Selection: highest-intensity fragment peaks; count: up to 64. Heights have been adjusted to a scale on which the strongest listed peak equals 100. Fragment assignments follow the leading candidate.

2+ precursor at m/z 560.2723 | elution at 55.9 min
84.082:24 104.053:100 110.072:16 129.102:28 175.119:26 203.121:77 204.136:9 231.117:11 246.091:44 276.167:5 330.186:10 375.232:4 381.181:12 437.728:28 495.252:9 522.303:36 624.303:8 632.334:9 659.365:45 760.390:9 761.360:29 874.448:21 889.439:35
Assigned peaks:
ion	m/z
y_1 +R	175.119
y_2 +T	276.167
y_3 +V	375.232
y_4 +F	522.303
y_5 +H	659.365
y_5^2	330.186
y_7 +SQ	874.448
y_7^2	437.728
b_3 +GGM	246.091
M immonium	104.053
H immonium	110.072
Peptide call: GGMSQHFVTR [99%]
Mods: none; Elemental formula: C47H74N16O14S; Monoisotopic mass: 1118.5291 Da; Intensity explained: 56%; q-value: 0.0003; Protein: Coenzyme Q-binding protein COQ10 START domain-containing protein (PP_4732, Q88DT7); Location: 95-104; Precursor neutral mass: 1118.530 Da

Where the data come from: Sample from Pseudomonas putida KT2440. Experimental condition: strain: PaW85 (KT2440 isogenic); material: whole cells; genotype: rluA deletion; medium: M9 glucose + casamino acids; time: mid-log phase. Proteolysis was carried out with trypsin. Analysis was carried out on LTQ Orbitrap XL.